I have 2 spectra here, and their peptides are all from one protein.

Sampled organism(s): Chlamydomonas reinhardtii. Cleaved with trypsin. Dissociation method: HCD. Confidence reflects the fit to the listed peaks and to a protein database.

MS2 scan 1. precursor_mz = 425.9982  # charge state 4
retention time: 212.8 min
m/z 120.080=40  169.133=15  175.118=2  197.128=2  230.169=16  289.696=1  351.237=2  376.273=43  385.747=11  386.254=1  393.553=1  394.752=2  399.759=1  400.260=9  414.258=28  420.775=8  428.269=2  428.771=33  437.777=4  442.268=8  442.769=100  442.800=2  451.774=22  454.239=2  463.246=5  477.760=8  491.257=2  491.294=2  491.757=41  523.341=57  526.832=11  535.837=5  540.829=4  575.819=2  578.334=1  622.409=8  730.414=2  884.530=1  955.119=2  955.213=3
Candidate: [+229.1629]-K[+229.1629]GGS[+79.9663]GGPVFK[+229.1629]
ID confidence: near certain, 99%
Peak annotations: 120.080 = imm F | 169.133 = internal PV-CO | 197.128 = internal PV | 230.169 = tag ion | 351.237 = b3^2 | 376.273 = y1 | 385.747 = b4-H3PO4^2 | 414.258 = b5-H3PO4^2 | 442.769 = b6-H3PO4^2 | 454.239 = b5-H2O^2 | 463.246 = b5^2 | 491.294 = b7-H3PO4^2 | 491.757 = b6^2 | 523.341 = y2 | 540.829 = b8-H3PO4^2 | 622.409 = y3 | 884.530 = b6-H3PO4

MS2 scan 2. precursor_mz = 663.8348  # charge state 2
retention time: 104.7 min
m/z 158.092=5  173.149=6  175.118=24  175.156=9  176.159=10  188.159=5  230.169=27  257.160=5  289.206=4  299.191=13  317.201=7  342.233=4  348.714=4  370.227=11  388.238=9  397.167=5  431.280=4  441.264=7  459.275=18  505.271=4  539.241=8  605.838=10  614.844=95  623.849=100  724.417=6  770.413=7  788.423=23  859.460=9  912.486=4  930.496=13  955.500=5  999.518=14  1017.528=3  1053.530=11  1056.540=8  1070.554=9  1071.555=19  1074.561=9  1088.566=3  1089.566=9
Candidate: [+229.1629]-S[+79.9663]AAPSVSGSVR
ID confidence: near certain, 99%
Peak annotations: 158.092 = y1-NH3 | 175.118 = y1 | 230.169 = tag ion | 257.160 = y2-NH3 | 370.227 = b2-H3PO4 | 397.167 = b1 | 441.264 = b3-H3PO4 | 505.271 = y5 | 539.241 = b3 | 614.844 = precursor-H3PO4^2 | 724.417 = b6-H3PO4 | 770.413 = y8-H2O | 788.423 = y8 | 859.460 = y9 | 912.486 = y10-H2O | 930.496 = y10 | 955.500 = b9-H3PO4

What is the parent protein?
SAM domain-containing protein (CHLRE_01g004550v5, A0A2K3E531).

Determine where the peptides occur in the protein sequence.
SAAPSVSGSVR (54-64), KGGSGGPVFK (512-521).

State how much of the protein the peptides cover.
2% coverage, from 21 of 1306 residues.